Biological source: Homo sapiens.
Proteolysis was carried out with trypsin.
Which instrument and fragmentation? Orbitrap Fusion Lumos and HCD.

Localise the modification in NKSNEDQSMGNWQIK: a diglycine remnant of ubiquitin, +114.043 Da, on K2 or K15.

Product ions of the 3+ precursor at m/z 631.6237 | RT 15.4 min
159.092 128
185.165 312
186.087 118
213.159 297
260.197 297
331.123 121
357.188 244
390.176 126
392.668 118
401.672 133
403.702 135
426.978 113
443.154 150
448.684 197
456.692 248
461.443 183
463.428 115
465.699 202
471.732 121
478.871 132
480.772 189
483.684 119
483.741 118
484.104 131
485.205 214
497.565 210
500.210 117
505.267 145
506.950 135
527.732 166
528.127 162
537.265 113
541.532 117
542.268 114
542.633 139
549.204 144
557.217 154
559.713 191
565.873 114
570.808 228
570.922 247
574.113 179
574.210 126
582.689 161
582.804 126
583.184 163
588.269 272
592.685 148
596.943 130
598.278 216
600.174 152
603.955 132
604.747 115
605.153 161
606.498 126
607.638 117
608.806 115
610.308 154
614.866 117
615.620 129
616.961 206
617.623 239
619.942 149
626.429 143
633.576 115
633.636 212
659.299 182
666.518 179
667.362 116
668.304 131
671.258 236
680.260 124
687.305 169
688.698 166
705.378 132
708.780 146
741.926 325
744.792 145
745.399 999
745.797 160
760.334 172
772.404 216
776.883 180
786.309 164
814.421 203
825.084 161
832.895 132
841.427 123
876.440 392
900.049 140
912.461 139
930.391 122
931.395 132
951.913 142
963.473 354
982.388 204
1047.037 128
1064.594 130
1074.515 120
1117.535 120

The observation of y6 at 745.399, y7 at 876.440 and y8 at 963.473 is consistent with K2 and inconsistent with K15. site: K2 | peptide: NK(gg)SNEDQSMGNWQIK.

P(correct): 99%
Labelled peaks: y2 +IK = 260.197, y6 = 745.399, y7 +M = 876.440, y8 +S = 963.473, y11++ +EDQ = 668.304, b2 +NK(gg) = 357.188, b5 +SNE = 687.305, b6++ +D = 401.672, b7 +Q = 930.391, b7++ = 465.699, y9-H2O++ = 537.265, y11-H2O++ = 659.299, y13-NH3++ = 760.334, b6-H2O++ = 392.668, b7-H2O++ = 456.692, b8-H2O++ = 500.210, b12-NH3++ = 744.792, SNE internal = 331.123, NWQI internal = 542.268, Imm-W = 159.092, b7 iso1 = 931.395